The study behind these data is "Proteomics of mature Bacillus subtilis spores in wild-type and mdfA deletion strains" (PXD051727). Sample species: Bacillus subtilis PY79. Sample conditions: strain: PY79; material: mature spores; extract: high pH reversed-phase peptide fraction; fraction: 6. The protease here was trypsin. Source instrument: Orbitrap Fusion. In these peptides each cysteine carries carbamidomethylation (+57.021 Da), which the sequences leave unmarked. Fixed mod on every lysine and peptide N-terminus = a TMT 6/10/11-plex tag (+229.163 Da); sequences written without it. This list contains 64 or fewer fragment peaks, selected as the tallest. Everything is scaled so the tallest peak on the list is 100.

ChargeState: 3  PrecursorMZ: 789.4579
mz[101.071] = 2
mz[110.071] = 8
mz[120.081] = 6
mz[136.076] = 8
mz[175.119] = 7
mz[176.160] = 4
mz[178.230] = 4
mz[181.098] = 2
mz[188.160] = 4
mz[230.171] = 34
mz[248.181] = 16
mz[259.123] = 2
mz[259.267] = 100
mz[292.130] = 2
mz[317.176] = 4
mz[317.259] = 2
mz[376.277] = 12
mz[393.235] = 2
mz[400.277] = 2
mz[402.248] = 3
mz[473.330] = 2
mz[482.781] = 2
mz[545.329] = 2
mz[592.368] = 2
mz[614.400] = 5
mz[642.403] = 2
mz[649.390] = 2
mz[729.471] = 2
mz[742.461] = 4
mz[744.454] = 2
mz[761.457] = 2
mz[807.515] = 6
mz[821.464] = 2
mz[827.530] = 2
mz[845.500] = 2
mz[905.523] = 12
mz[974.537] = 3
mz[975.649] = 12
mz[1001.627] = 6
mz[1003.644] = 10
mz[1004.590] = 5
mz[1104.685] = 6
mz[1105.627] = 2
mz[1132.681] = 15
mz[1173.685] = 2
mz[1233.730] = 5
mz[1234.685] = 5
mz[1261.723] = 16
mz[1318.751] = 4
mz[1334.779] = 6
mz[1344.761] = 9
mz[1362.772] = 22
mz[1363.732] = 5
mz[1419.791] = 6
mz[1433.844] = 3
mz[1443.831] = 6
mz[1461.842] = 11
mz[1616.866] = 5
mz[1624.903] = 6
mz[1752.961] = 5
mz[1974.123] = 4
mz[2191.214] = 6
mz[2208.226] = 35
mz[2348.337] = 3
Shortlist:
1. YKGPVEETVYQLVGGLR | 0.99
PTMs: only the fixed ones
Chemical formula: C103[13C]8H178N24[15N]2O30
Cleavages seen: 12 of 16
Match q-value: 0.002
Protein match: Inosine-5'-monophosphate dehydrogenase (guaB, P21879)
Residues: 424-440
Species: Bacillus subtilis
Observed mass: 2365.352 Da
Peaks accounted for:
mz[101.071] = 2 [immonium Q]
mz[110.071] = 8 [n/a]
mz[120.081] = 6 [n/a]
mz[136.076] = 8 [immonium Y]
mz[175.119] = 7 [y1]
mz[176.160] = 4 [n/a]
mz[178.230] = 4 [n/a]
mz[181.098] = 2 [n/a]
mz[188.160] = 4 [n/a]
mz[230.171] = 34 [tag ion]
mz[248.181] = 16 [n/a]
mz[259.123] = 2 [n/a]
mz[259.267] = 100 [n/a]
mz[292.130] = 2 [n/a]
mz[317.176] = 4 [n/a]
mz[317.259] = 2 [n/a]
mz[376.277] = 12 [n/a]
mz[393.235] = 2 [b1]
mz[400.277] = 2 [n/a]
mz[402.248] = 3 [y4]
mz[473.330] = 2 [n/a]
mz[482.781] = 2 [n/a]
mz[545.329] = 2 [n/a]
mz[592.368] = 2 [n/a]
mz[614.400] = 5 [y6]
mz[642.403] = 2 [n/a]
mz[649.390] = 2 [n/a]
mz[729.471] = 2 [n/a]
mz[742.461] = 4 [y7]
mz[744.454] = 2 [n/a]
mz[761.457] = 2 [n/a]
mz[807.515] = 6 [b3]
mz[821.464] = 2 [n/a]
mz[827.530] = 2 [n/a]
mz[845.500] = 2 [n/a]
mz[905.523] = 12 [y8]
mz[974.537] = 3 [n/a]
mz[975.649] = 12 [n/a]
mz[1001.627] = 6 [n/a]
mz[1003.644] = 10 [b5]
mz[1004.590] = 5 [y9]
mz[1104.685] = 6 [a6]
mz[1105.627] = 2 [n/a]
mz[1132.681] = 15 [b6]
mz[1173.685] = 2 [n/a]
mz[1233.730] = 5 [a7]
mz[1234.685] = 5 [y11]
mz[1261.723] = 16 [b7]
mz[1318.751] = 4 [n/a]
mz[1334.779] = 6 [a8]
mz[1344.761] = 9 [b8-H2O]
mz[1362.772] = 22 [b8]
mz[1363.732] = 5 [y12]
mz[1419.791] = 6 [n/a]
mz[1433.844] = 3 [a9]
mz[1443.831] = 6 [b9-H2O]
mz[1461.842] = 11 [b9]
mz[1616.866] = 5 [y15]
mz[1624.903] = 6 [b10]
mz[1752.961] = 5 [b11]
mz[1974.123] = 4 [y16]
mz[2191.214] = 6 [n/a]
mz[2208.226] = 35 [n/a]
mz[2348.337] = 3 [n/a]